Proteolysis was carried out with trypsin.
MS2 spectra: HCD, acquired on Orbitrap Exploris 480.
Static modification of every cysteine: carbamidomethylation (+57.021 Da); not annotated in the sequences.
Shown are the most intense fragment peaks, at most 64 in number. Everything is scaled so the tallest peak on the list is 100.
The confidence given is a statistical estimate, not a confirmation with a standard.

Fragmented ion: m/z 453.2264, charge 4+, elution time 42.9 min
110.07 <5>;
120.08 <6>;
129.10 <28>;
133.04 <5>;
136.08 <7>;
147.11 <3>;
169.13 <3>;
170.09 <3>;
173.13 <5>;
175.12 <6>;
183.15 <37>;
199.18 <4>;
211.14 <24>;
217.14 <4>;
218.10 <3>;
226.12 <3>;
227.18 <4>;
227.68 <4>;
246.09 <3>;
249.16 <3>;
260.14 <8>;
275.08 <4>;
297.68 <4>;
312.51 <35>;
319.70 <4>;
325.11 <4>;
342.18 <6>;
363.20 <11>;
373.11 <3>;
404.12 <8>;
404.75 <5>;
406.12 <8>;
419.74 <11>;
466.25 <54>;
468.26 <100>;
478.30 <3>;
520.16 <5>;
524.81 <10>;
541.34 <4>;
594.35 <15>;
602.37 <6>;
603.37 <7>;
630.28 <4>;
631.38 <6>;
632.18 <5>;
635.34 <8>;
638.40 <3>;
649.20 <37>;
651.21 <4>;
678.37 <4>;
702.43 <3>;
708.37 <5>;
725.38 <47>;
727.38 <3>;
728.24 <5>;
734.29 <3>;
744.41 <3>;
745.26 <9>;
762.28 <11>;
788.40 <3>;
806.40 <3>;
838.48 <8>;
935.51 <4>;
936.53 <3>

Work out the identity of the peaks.
ion	m/z
y1	175.12
y4	466.25
y5	594.35
y5(2+)	297.68
y6	725.38
y6(2+)	363.20
y7	838.48
y7(2+)	419.74
y8	935.51
y8(2+)	468.26
y8(3+)	312.51
y9(2+)	524.81
b2	246.09
b3	406.12
b4	520.16
b5	649.20
b6	762.28
y6-17	708.37
b5-17	632.18
b6-17	745.26
a2	218.10
a6	734.29
int LP-28	183.15
int LL-28	199.18
int LP	211.14
int LL	227.18
int MK	260.14
int CN	275.08
int PIM	342.18
int CNE	404.12
Imm-H	110.07
Imm-C(cam)	133.04

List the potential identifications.
NMCNELLPIMKPHGR
Certainty: confident, 99%
Runners-up: none close